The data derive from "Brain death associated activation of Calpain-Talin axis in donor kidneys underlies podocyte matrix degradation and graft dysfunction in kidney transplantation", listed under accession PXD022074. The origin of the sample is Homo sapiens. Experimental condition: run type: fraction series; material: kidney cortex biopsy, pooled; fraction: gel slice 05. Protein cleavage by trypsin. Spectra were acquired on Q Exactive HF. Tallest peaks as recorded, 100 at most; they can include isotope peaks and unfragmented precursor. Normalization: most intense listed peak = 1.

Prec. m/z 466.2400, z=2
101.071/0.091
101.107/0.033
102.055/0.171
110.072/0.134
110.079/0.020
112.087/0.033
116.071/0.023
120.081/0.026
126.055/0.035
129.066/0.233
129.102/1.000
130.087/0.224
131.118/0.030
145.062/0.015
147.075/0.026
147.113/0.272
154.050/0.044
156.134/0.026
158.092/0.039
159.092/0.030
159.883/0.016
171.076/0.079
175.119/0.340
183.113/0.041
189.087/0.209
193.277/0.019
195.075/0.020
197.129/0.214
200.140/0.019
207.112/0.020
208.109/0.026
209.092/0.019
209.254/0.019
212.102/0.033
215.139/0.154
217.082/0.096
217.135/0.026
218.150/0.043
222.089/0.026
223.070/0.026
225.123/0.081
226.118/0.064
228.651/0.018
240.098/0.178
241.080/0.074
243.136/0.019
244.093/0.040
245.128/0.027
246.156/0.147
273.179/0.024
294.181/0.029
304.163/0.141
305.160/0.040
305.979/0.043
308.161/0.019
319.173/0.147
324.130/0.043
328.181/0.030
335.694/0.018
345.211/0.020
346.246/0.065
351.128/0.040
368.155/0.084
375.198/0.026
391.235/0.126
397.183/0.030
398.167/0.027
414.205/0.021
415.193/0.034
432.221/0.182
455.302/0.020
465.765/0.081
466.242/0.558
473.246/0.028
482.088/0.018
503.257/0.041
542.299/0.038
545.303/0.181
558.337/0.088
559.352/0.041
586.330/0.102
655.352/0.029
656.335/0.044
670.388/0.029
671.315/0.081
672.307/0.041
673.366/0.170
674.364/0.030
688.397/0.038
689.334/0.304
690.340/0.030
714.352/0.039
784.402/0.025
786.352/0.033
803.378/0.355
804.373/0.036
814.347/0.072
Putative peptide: KNWQEAR
Est. probability: 0.99
Elemental formula: C40H62N14O12; Monoisotopic mass: 930.4672 Da; Protein: Macrophage mannose receptor 1 (MRC1, P22897); Protein positions: 968-974; Species: Homo sapiens; Order not shown by the fragments: none
Peak identities: 175.119 is y1, 246.156 is y2, 375.198 is y3, 503.257 is y4, 689.334 is y5, 803.378 is y6, 158.092 is y1-NH3, 672.307 is y5-NH3, 786.352 is y6-NH3, 226.118 is b2-NH3, 101.107 is a1, 466.242 is parent^2+, 101.071 is immonium Q, 102.055 is immonium E, 112.087 is immonium R-NH3, 159.092 is immonium W, 690.340 is y5 iso1